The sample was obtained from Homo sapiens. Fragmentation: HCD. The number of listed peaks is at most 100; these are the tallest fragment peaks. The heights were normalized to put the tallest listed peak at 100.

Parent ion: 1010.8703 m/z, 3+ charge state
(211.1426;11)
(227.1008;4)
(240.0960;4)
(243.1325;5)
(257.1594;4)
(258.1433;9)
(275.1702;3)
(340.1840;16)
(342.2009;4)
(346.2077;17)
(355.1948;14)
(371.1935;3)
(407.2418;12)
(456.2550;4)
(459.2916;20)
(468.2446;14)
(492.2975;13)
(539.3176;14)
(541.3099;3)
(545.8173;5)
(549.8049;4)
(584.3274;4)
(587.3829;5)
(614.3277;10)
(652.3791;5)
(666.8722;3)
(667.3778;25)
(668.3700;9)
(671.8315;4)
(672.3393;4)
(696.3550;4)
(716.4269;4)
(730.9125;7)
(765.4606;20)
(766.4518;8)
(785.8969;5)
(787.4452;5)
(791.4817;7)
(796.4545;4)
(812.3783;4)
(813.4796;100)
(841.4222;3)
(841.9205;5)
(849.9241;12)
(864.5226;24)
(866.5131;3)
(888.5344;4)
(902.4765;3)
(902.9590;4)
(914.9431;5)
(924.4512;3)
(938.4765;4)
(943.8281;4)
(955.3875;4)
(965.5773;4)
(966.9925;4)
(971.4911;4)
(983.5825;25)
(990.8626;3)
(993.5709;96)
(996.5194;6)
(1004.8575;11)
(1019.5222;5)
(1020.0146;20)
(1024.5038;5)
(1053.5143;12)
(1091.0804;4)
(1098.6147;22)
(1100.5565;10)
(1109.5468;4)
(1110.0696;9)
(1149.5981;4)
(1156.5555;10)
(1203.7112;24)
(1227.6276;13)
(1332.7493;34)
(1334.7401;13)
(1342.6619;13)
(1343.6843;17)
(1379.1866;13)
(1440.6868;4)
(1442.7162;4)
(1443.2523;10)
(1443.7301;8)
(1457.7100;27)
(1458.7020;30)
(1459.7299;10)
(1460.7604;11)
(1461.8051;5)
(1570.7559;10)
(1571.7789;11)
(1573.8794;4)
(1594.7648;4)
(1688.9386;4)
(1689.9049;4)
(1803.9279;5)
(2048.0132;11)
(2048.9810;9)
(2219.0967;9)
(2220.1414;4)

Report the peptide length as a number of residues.
It has 27 residues.

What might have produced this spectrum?
TTPRPVIVEPLEQLDDEDGLPEKLAQK [0.99]

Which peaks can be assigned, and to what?
y2 +QK at 275.1702, y3 +A at 346.2077, y4 +L at 459.2916, y5 +K at 587.3829, y6 +E at 716.4269, y7 +P at 813.4796, y7 2+ at 407.2418, y9 +GL at 983.5825, y9 2+ at 492.2975, y10 +D at 1098.6147, y10 2+ at 549.8049, y11 2+ +E at 614.3277, y12 +D at 1342.6619, y13 +D at 1457.7100, y14 2+ +L at 785.8969, y15 2+ +Q at 849.9241, y18 2+ +PLE at 1019.5222, b4 at 456.2550, b6 +PV at 652.3791, b7 +I at 765.4606, b8 +V at 864.5226, b9 +E at 993.5709, b10 2+ +P at 545.8173, b11 +L at 1203.7112, b12 +E at 1332.7493, b12 2+ at 666.8722, b13 2+ +Q at 730.9125, b14 +L at 1573.8794, b14 2+ at 787.4452, b15 +D at 1688.9386, b16 +D at 1803.9279, b16 2+ at 902.4765, b17 2+ +E at 966.9925, b18 +D at 2048.0132, b18 2+ at 1024.5038, b20 2+ +GL at 1109.5468, y2-H2O at 257.1594, y2-NH3 at 258.1433, y7-NH3 at 796.4545, y9-H2O at 965.5773, y13-NH3 at 1440.6868, y15-NH3 2+ at 841.4222, b20-H2O 2+ at 1100.5565, b21-NH3 2+ at 1149.5981, parent-H2O 3+ at 1004.8575, int(PL) at 211.1426, int(EP) at 227.1008, int(LE) at 243.1325, int(EPL) at 340.1840, int(IVE) at 342.2009, int(PEK) at 355.1948, int(LEQ) at 371.1935, int(PLEQ) at 468.2446, int(PEKLA) at 539.3176, int(PEKLAQ) at 667.3778, int(PLEQLD) at 696.3550, y15-NH3 2+ 13C at 841.9205, y13 13C at 1458.7020

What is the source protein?
Splicing factor, proline- and glutamine-rich (SFPQ, P23246), residues 440 to 466.